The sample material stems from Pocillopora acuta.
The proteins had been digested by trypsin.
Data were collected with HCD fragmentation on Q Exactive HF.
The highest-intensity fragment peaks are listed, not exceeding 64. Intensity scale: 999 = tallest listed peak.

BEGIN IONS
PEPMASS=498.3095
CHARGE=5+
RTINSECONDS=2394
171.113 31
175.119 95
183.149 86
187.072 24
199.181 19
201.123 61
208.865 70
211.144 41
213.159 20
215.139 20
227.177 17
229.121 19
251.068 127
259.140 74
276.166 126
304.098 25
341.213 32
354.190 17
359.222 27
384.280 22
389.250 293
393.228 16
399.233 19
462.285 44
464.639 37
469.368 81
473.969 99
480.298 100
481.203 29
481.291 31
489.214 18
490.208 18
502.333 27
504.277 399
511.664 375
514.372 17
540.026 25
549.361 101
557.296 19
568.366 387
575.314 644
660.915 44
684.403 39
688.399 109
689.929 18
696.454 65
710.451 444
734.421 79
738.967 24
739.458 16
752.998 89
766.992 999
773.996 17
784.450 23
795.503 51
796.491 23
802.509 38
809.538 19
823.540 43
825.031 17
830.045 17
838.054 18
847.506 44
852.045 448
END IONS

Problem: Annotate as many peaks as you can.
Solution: 175.119: y_1; 276.166: y_2; 389.250: y_3; 504.277: y_4; 575.314: y_5; 688.399: y_6; 393.228: y_7^2; 171.113: b_2; 660.915: b_12^2; 710.451: b_13^2; 473.969: b_13^3; 766.992: b_14^2; 511.664: b_14^3; 823.540: b_15^2; 549.361: b_15^3; 852.045: b_16^2; 568.366: b_16^3; 259.140: y_2-NH3; 183.149: internal PI-CO; 187.072: internal AD; 199.181: internal LL-CO; 211.144: internal PI; 213.159: internal VL; 215.139: internal IT; 227.177: internal LL

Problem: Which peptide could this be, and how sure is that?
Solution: VALRKPGFVRPVVLLGPIADITR [0.99]

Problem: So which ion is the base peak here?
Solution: At m/z 766.992 the ion is b_14^2, which denotes the first 14 residues (VALRKPGFVRPVVL), charge 2+.

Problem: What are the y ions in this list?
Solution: y1, y2, y3, y4, y5, y6 and y7.

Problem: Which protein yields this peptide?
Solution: Tight junction protein ZO-1-like (pdam_00003908, A0A3M6U6A7, Pocillopora damicornis), residues 776 to 798; number of other genes with the same peptide: 1.

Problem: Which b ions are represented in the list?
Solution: b2, b12, b13, b14, b15 and b16.